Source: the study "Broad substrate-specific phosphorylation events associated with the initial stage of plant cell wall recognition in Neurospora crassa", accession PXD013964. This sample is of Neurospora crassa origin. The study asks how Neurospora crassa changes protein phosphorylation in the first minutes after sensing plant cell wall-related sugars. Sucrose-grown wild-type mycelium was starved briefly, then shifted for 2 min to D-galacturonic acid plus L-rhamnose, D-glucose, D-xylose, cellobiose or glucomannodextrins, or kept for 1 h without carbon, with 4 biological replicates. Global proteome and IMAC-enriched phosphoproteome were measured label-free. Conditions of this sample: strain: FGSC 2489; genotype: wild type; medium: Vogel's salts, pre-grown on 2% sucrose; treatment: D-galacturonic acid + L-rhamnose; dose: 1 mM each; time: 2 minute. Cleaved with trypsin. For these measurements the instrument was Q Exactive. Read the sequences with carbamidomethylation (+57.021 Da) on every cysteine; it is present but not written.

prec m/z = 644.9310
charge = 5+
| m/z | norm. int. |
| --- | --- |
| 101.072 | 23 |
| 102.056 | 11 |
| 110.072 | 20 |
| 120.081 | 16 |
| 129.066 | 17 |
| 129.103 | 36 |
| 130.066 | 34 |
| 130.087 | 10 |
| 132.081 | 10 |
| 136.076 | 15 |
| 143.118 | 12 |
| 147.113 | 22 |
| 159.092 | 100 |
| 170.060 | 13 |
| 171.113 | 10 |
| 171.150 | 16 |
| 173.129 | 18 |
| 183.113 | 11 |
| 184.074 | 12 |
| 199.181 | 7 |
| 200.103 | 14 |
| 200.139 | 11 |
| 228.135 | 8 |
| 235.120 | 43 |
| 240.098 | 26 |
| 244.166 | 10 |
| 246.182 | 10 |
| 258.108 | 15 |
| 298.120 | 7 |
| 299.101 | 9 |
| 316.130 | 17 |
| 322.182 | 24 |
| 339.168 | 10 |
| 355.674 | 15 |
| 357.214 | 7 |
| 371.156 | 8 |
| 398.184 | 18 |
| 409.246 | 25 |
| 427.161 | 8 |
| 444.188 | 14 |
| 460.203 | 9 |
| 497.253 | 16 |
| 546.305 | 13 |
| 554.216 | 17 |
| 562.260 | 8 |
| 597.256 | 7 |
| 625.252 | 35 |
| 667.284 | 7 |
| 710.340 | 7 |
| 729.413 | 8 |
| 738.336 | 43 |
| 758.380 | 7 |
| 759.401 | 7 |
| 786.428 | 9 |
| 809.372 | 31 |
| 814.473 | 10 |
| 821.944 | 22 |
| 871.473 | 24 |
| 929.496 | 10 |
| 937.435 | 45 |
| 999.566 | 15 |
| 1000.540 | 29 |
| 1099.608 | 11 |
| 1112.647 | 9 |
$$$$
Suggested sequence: AACHNALAQWEQVVADTTAALKLDPHYVK
How sure: 99%
PTMs: only the fixed ones; Formula: C143H222N40O43S; Theoretical neutral mass: 3219.6135 Da; Mass error: +1.6 ppm; Intensity explained: 72%; Observed mass: 3219.619 Da
Interpreted peaks:
* 159.092 = imm W
* 937.435 = b9
* 738.336 = b7
* 235.120 = int. PH
* 129.103 = y1-H2O
* 625.252 = b6
* 809.372 = b8
* 240.098 = int. EQ-H2O
* 409.246 = y3
* 871.473 = y7
* 322.182 = y5 2+
* 101.072 = imm Q
* 147.113 = y1
* 821.944 = y15 2+
* 110.072 = imm H
* 398.184 = int. PHY
* 554.216 = b5
* 316.130 = int. WE
* 497.253 = int. PHYV
* 136.076 = imm Y
* 258.108 = int. EQ
* 999.566 = y8
* 444.188 = int. QWE
* 200.103 = int. AQ
* 546.305 = y4
* 143.118 = int. VA-CO
* 102.056 = imm E
* 200.139 = int. QV-CO
* 246.182 = y2
* 130.087 = y1-NH3
* 171.113 = int. VA
* 1112.647 = y9
* 786.428 = y14 2+
* 228.135 = int. QV
* 562.260 = b10 2+
* 357.214 = int. KLD
* 758.380 = y6
* 298.120 = int. WE-H2O
* 710.340 = a7
* 597.256 = a6